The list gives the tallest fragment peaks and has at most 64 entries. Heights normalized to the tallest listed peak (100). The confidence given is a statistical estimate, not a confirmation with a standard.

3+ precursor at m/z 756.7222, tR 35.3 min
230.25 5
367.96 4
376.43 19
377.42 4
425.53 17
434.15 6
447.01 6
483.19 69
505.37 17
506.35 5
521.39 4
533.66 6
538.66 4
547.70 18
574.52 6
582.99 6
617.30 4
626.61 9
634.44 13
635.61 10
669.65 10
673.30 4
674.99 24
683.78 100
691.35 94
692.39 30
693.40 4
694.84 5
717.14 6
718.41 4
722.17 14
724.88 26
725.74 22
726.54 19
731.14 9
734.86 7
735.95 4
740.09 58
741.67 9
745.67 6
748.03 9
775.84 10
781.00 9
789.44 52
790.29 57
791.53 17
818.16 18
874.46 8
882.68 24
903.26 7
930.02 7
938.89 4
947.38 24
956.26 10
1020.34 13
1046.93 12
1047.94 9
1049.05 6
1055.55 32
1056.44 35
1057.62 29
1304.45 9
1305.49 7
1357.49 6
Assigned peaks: y1 +K(tmt) = 376.43; y2 +E = 505.37; y3 +E = 634.44; y4 +G = 691.35; y5 +V = 790.29; y14 2+ = 874.46; b2 +(tmt)-YQ = 521.39; b4 2+ +GR = 367.96; b5 2+ +D = 425.53; b6 2+ +D = 483.19; b7 2+ +E = 547.70; b8 2+ +A = 582.99; b9 2+ +S = 626.61; b10 2+ +N = 683.78; b11 2+ +L = 740.09; b12 2+ +V = 789.44; b13 2+ +G = 818.16; b14 2+ +E = 882.68; y4-H2O = 673.30; b11-H2O 2+ = 731.14; b15 2+ or b6-NH3 = 947.38; y1 isotope = 377.42; y2 isotope = 506.35; y4 isotope = 692.39
Putative IDs:
#1 (tmt)-YQGRDDEASNLVGEEK(tmt) - 99%
Elemental formula: C90[13C]8H156N24[15N]2O35
Explained intensity: 60%
Cleavages seen: 13 of 15
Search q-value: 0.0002
Source protein: Rho GTPase-activating protein 18 (ARHGAP18, Q8N392)
Protein positions: 201-216
Organism: Homo sapiens
Stretches of unproven order: Y1-Q2, G3-R4

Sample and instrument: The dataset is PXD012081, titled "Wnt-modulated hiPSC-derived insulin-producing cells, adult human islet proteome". Taxon: Homo sapiens. Recorded for this sample: run type: fraction series; material: hiPSC-derived pancreatic endocrine cells and adult pancreatic islets (mixed in TMT pool); extract: basic pH reversed-phase peptide fraction. The peptides result from digestion with trypsin. Peptides were fragmented with CID and the spectra were recorded on Orbitrap Fusion. Fragments were measured at unit resolution, so match them within 0.5 m/z.